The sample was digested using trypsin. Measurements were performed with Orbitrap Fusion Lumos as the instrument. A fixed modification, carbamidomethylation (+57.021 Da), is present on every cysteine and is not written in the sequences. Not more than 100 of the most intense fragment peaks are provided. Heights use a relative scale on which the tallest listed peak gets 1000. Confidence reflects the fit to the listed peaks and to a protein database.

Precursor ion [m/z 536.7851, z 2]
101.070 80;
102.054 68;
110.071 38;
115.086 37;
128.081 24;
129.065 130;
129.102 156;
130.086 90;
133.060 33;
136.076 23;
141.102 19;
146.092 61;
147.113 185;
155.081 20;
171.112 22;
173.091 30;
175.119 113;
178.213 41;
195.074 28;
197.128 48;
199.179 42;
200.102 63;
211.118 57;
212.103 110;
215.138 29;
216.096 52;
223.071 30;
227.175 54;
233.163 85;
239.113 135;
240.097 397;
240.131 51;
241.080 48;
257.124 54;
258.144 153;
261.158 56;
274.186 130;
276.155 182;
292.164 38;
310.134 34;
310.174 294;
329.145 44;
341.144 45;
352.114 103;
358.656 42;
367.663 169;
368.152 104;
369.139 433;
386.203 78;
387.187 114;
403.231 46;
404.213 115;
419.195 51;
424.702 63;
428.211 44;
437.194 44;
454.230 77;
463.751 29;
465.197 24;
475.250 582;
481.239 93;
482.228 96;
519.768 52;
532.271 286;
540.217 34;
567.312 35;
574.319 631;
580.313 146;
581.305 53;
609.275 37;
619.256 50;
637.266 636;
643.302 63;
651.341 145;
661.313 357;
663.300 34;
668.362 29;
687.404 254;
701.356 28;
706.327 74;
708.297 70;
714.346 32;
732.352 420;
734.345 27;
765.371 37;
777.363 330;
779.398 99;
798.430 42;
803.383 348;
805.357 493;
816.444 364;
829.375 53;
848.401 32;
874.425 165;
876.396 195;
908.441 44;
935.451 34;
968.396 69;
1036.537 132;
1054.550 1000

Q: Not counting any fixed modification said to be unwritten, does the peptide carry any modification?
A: None.

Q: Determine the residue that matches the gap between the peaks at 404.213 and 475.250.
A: It works out to 71.037, which fits alanine (A) (residue mass 71.037).

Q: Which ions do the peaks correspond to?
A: 147.11 y(1) | 276.16 y(2) | 404.21 y(3) | 475.25 y(4) | 574.32 y(5) | 687.40 y(6) | 816.44 y(7) | 257.12 b(2) | 129.10 y(1)-H2O | 130.09 y(1)-NH3 | 258.14 y(2)-H2O | 386.20 y(3)-H2O | 387.19 y(3)-NH3 | 798.43 y(7)-H2O | 463.75 y(8)-H2O²⁺ | 239.11 b(2)-H2O | 240.10 b(2)-NH3 | 368.15 b(3)-H2O | 369.14 b(3)-NH3 | 481.24 b(4)-H2O | 482.23 b(4)-NH3 | 580.31 b(5)-H2O | 651.34 b(6)-H2O | 779.40 b(7)-H2O | 908.44 b(8)-H2O | 101.07 a(1) | 329.15 AQE internal | 428.21 VAQE internal | 102.05 immonium E

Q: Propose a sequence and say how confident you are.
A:
* QQEIVAQEK (confidence 0.99)

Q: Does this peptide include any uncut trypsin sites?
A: The peptide contains none.

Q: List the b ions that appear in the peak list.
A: b2.

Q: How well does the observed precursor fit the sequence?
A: The m/z should be 536.7853 in theory, so the error is -0.4 ppm.

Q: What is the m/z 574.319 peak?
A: m/z 574.319: y(5), the last 5 residues (VAQEK), charge 1+.